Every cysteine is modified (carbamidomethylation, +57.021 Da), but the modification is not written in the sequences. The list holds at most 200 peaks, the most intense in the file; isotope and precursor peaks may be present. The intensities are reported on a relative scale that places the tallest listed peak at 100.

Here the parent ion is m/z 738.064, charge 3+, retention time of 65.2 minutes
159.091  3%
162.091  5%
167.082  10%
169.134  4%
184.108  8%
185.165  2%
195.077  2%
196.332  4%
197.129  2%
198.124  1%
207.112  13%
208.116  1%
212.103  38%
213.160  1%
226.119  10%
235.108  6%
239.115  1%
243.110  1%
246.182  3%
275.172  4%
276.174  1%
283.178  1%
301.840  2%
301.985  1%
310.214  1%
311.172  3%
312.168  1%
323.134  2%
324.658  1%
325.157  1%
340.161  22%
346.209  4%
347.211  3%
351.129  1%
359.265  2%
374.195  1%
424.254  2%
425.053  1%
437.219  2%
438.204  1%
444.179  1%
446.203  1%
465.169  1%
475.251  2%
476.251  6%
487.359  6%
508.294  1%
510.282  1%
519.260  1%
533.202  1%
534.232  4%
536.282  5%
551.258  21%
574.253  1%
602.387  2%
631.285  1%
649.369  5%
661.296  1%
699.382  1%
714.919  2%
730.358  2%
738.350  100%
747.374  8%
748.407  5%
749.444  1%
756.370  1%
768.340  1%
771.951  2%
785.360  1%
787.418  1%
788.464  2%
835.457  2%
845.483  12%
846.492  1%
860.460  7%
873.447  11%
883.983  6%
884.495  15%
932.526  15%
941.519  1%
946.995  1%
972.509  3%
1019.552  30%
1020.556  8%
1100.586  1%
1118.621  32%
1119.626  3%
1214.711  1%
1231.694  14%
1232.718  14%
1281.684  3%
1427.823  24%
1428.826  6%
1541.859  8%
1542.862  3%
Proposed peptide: FSPNPQNPVIVSSGWDKLVK, confident
PTMs: none
Formula: C102H158N26O29
Calculated mass: 2211.1688 Da
Matched intensity: 57%
Bond coverage: 15 of 19
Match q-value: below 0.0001
Neutral mass: 2211.170 Da
Fragment assignments:
212.103: int PN
1118.621: y(10)
1019.552: y(9)
1427.823: y(13)
340.161: int NPQ
551.258: int PNPQN
932.526: y(8)
1231.694: y(11)
207.112: a(2)
845.483: y(7)
226.119: int PQ
184.108: int PN-CO
1541.859: y(14)
1020.556: y(9) isotope
883.983: y(16)++
235.108: b(2)
1428.826: y(13) isotope
487.359: y(4)
649.369: int PQNPVI
536.282: int PQNPV
169.134: int PV-CO
1119.626: y(10) isotope
1542.862: y(14) isotope
246.182: y(2)
311.172: int NPV
159.091: imm. W
197.129: int PV
602.387: y(5)
788.464: y(6)
835.457: y(15)++
359.265: y(3)
424.254: int NPVI
185.165: int VI-CO
310.214: int PVI
768.340: b(7)-NH3
446.203: b(4)
510.282: y(9)++
785.360: b(7)
243.110: int QN
846.492: y(7) isotope
213.160: int VI
198.124: int PQ-CO
208.116: a(2) isotope

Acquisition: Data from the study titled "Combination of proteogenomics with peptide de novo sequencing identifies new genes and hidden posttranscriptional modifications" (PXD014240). The analysed material came from Sordaria macrospora. Conditions of this sample: strain: R19027 (wild type); genotype: wild type; genome: PRJNA391581; material: mycelium; time: 7 days; medium: BMM liquid medium; method: trypsin digestion, pH 8. The peptides result from digestion with trypsin.